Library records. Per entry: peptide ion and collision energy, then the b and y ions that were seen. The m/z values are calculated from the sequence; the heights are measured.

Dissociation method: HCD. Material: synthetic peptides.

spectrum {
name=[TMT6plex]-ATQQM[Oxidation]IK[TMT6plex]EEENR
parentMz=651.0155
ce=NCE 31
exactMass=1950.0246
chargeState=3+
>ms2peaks
289.162	100 y2
831.942	100 b10++
767.421	33 b9++
888.964	33 b11++
}

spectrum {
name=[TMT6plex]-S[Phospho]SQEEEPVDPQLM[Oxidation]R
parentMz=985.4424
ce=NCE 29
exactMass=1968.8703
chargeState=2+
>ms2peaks
660.350	100 y5
1310.535	37 b9
999.387	21 b6
397.169	12 b1
175.119	11 y1
971.498	10 y8
741.302	9 b4
870.344	8 b5
1195.508	5 b8
612.259	4 b3
775.377	3 y6
1100.541	2 y9
1573.716	2 y13
}

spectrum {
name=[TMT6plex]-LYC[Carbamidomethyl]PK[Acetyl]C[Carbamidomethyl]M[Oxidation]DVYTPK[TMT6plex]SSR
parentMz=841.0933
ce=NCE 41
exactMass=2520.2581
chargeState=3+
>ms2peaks
343.254	100 b1
666.348	81 b3
506.318	71 b2
803.494	41 y5
402.250	38 y5++
583.840	37 y8++
175.119	28 y1
933.507	22 b5
1067.605	21 y7
1166.673	15 y8
349.183	14 y3
904.541	11 y6
534.306	10 y7++
262.151	8 y2
452.774	8 y6++
763.401	8 b4
1281.700	8 y9
641.354	5 y9++
1093.537	5 b6
467.257	4 b5++
706.441	3 y4
}

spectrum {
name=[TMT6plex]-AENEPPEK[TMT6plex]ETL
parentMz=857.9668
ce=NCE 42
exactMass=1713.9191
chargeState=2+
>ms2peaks
673.335	100 b4
544.293	85 b3
430.250	80 b2
1042.598	74 y7
301.207	65 b1
945.545	33 y6
719.450	32 y4
770.388	28 b5
677.374	11 b8++
996.484	11 b7
741.896	8 b9++
848.493	8 y5
521.803	5 y7++
1171.641	5 y8
473.276	4 y6++
792.419	4 b10++
1285.684	3 y9
132.102	2 y1
233.150	2 y2
}

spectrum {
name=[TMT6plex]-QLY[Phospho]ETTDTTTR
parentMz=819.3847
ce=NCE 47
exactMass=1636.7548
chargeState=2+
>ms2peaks
358.229	100 b1
478.262	93 y4
175.119	83 y1
471.313	57 b2
714.343	21 b3
276.167	18 y2
843.385	17 b4
377.214	10 y3
795.384	9 y7
593.289	7 y5
694.337	6 y6
}

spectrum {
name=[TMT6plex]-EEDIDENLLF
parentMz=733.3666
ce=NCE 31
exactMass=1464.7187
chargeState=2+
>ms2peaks
1074.479	100 b7
831.393	40 b5
716.366	39 b4
960.436	38 b6
1187.563	33 b8
603.282	17 b3
279.170	16 y2
166.086	4 y1
488.255	2 b2
359.213	1 b1
}

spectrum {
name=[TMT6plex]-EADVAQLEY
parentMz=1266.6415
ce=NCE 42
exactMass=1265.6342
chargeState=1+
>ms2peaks
545.277	100 b3
644.345	19 b4
359.213	18 b1
715.382	12 b5
430.250	9 b2
843.441	4 b6
}

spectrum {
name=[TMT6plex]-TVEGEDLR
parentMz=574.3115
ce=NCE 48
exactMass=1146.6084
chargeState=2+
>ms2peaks
288.203	100 y2
175.119	53 y1
331.218	23 b1
430.286	10 b2
559.329	8 b3
616.350	6 b4
860.420	6 b6
589.294	3 y5
745.393	3 b5
403.230	2 y3
}

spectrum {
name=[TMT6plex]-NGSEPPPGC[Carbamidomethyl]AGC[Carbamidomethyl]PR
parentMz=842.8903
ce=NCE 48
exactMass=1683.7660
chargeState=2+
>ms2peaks
617.309	100 b4
488.267	81 b3
344.213	78 b1
1068.471	72 y10
401.235	61 b2
272.172	45 y2
175.119	37 y1
874.366	32 y8
714.362	19 b5
560.261	18 y5
971.419	18 y9
777.313	16 y7
489.224	14 y4
432.202	11 y3
}

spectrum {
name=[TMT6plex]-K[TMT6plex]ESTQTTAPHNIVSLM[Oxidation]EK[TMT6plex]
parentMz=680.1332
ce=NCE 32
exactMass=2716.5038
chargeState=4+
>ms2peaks
551.970	100 b11+++
589.665	55 b12+++
653.374	31 b8++
513.956	25 b10+++
622.688	24 b13+++
852.470	24 y5
652.354	18 y3
951.538	12 y6
505.318	10 y2
376.276	8 y1
651.698	8 b14+++
770.430	8 b10++
617.856	6 b7++
765.438	6 y4
326.681	2 y3++
827.452	2 b11++
1064.622	2 y7
}

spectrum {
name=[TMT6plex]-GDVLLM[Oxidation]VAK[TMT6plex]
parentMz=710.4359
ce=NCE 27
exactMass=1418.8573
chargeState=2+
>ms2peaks
402.219	100 b2
376.276	62 y1
447.313	58 y2
614.371	52 b4
727.455	43 b5
501.287	35 b3
693.417	30 y4
546.381	28 y3
806.501	21 y5
1018.653	17 y7
919.585	12 y6
973.559	12 b7
874.491	11 b6
1044.596	10 b8
287.192	9 b1
}

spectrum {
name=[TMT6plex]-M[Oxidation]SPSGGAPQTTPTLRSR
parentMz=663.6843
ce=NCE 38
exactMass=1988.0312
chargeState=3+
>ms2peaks
763.408	100 y15++
578.825	83 y10++
729.437	58 y6
833.402	58 b7
806.924	42 y16++
365.222	25 y6++
175.119	17 y1
262.151	17 y2
377.206	17 b1
415.746	17 y7++
671.365	17 y13++
464.238	8 b2
830.484	8 y7
931.532	8 y8
}